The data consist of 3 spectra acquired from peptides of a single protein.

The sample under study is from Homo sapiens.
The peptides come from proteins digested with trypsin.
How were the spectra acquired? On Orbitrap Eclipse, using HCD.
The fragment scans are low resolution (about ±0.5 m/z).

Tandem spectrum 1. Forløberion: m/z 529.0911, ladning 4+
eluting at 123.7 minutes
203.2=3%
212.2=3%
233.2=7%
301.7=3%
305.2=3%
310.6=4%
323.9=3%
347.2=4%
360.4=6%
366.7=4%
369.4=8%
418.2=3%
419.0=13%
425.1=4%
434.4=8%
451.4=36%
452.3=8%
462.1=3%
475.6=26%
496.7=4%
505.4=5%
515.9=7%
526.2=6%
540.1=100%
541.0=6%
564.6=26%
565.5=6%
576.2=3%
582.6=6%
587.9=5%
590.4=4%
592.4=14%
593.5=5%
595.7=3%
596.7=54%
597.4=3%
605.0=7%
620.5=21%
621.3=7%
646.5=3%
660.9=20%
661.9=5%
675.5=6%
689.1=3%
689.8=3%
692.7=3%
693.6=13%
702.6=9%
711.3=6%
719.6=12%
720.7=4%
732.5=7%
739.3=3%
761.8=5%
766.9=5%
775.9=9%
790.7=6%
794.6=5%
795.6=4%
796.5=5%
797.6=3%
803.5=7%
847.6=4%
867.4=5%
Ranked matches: {"(tmtpro)-K(tmtpro)VLELQTELK(tmtpro)": 0.99}
Marked peaks:
369.4  b1++
419.0  b2++
434.4  y1-NH3
451.4  y1
452.3  y1 13C
475.6  b3++
540.1  b4++
564.6  y2
565.5  y2 13C
596.7  b5++
660.9  b6++
689.1  y9++
693.6  y3
775.9  b8++
794.6  y4

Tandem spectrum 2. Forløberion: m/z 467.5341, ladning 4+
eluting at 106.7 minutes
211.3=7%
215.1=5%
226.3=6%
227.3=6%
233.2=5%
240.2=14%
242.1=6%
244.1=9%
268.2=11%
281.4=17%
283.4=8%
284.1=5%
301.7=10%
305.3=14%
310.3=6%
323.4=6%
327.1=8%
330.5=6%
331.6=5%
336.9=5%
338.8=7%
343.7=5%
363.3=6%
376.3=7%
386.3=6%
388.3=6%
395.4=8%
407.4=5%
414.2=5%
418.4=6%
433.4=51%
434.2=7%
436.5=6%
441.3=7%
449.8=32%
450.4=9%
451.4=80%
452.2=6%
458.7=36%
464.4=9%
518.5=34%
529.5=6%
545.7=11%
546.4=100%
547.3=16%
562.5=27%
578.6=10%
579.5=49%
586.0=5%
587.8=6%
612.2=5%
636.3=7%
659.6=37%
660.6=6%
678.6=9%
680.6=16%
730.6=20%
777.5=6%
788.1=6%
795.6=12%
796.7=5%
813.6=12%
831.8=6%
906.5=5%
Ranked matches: {"(tmtpro)-AGLLATLQDTQK(tmtpro)": 0.99}
Marked peaks:
226.3  y1++
376.3  b1
433.4  b2
434.2  b2 13C
451.4  y1
452.2  y1 13C
518.5  a3
546.4  b3
547.3  b3 13C
562.5  y2-NH3
579.5  y2
659.6  b4
660.6  b4 13C
680.6  y3
730.6  b5
777.5  y4-H2O
795.6  y4
796.7  y4 13C
813.6  b6-H2O

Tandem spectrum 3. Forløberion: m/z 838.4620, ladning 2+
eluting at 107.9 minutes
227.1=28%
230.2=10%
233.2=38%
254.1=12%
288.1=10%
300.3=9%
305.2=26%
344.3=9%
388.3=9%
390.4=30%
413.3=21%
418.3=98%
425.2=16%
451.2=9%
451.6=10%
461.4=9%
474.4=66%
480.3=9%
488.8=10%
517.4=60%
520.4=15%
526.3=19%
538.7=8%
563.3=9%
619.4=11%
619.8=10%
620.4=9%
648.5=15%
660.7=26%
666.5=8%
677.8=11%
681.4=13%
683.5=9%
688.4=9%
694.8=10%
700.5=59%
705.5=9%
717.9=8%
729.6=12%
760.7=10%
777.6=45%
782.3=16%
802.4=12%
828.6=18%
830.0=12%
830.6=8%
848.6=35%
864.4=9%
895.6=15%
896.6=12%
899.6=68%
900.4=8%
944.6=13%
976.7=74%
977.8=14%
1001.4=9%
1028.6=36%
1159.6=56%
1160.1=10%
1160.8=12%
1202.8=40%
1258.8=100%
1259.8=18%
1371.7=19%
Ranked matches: {"(tmtpro)-LVMEAQPEWLR": 0.99}
Marked peaks:
390.4  a1
418.3  b1
474.4  y3
517.4  b2
648.5  b3
700.5  y5
777.6  b4
828.6  y6
830.6  b5-H2O
848.6  b5
899.6  y7
976.7  b6
977.8  b6 13C
1028.6  y8
1159.6  y9
1202.8  b8
1258.8  y10
1259.8  y10 13C

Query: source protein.
Protein bicaudal D homolog 2 (BICD2, Q8TD16).

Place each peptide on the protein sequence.
LVMEAQPEWLR (13-23), KVLELQTELK (117-126), AGLLATLQDTQK (360-371).

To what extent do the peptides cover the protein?
The sequence coverage is 33 of 824 residues, equal to 4%.